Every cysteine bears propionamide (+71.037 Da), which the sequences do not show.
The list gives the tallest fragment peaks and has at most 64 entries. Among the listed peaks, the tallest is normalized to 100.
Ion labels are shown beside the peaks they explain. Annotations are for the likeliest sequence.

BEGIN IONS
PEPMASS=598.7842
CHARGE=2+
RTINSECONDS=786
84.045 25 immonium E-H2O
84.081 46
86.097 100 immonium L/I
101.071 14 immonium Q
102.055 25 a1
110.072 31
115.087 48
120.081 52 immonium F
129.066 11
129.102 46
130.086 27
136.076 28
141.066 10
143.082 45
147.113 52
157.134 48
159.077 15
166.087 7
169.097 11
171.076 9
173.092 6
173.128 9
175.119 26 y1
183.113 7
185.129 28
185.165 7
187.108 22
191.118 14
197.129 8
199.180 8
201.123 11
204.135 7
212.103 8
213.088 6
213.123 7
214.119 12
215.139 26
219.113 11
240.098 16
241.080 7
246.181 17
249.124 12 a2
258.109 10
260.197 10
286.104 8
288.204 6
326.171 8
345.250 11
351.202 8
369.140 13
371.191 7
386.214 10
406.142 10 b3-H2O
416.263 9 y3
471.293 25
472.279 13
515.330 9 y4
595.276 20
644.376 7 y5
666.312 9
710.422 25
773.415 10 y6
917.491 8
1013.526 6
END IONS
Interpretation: EFM[+15.9949]EEVIQR
Posterior probability: 0.99
Monoisotopic mass: 1195.5543 Da; Mass error: -0.4 ppm; Matched intensity: 26%; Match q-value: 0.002; Residues the ladder does not order: E1-M3, I7-Q8

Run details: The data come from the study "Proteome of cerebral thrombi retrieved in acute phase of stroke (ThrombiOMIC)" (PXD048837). The sample was prepared from Homo sapiens. Digest: trypsin. MS2 spectra: HCD, acquired on Q Exactive.